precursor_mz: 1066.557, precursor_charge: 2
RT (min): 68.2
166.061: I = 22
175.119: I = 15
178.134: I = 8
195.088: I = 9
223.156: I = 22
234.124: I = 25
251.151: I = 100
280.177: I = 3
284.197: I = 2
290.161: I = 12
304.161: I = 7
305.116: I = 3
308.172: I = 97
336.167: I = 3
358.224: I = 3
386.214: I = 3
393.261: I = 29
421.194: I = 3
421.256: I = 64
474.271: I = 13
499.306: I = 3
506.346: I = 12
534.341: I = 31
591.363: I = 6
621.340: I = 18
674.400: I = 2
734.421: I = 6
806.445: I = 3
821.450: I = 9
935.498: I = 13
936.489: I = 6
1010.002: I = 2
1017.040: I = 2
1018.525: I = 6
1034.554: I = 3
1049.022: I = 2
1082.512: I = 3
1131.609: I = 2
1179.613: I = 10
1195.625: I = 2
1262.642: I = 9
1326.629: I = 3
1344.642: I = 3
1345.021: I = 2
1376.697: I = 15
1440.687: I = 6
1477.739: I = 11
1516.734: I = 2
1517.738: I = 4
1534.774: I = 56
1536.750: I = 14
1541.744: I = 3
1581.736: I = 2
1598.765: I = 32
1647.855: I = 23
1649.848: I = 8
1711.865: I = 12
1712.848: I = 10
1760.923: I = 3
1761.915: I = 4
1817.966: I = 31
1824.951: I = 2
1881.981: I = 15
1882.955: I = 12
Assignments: 175.119: y1 +R | 304.161: y2 +E | 474.271: y4 +GL | 621.340: y5 +F | 734.421: y6 +I | 821.450: y7 +S | 935.498: y8 +N | 1179.613: y10 +IM | 1440.687: y12 +NM(+15.99) | 1541.744: y13 +T | 1598.765: y14 +G | 1711.865: y15 +I | 1824.951: y16 +L | 1881.981: y17 +G | 1010.002: y18 2+ +H | 251.151: b2 +LH | 308.172: b3 +G | 421.256: b4 +L | 534.341: b5 +I | 591.363: b6 +G | 806.445: b8 +TN | 1376.697: y12-CH4SO | 1477.739: y13-CH4SO | 1534.774: y14-CH4SO | 1581.736: y14-NH3 | 1647.855: y15-CH4SO | 1817.966: y17-CH4SO | 290.161: b3-H2O | 674.400: b7-H2O | 223.156: a2 | 280.177: a3 | 393.261: a4 | 506.346: a5 | 1034.554: p-CH4SO 2+ | 195.088: internal HG | 284.197: internal GLI
Ranking:
* LHGLIGTNM(+15.99)IMNSIFGLER (likely)
* LHGLIGTNMIM(+15.99)NSIFGLER (unlikely)
These differ only in where the modification sits.
Source protein: Cyclic di-AMP receptor B (darB, O31698)
Protein positions: 57-75

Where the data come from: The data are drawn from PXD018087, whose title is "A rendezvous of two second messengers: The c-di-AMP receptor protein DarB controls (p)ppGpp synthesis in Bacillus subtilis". Source species: Bacillus subtilis subsp. subtilis str. 168. Sample details: strain: 168; material: affinity pull-down eluate; extract: SDS-PAGE gel band, in-gel trypsin digest. The digesting enzyme was trypsin. Fragmentation was done with HCD.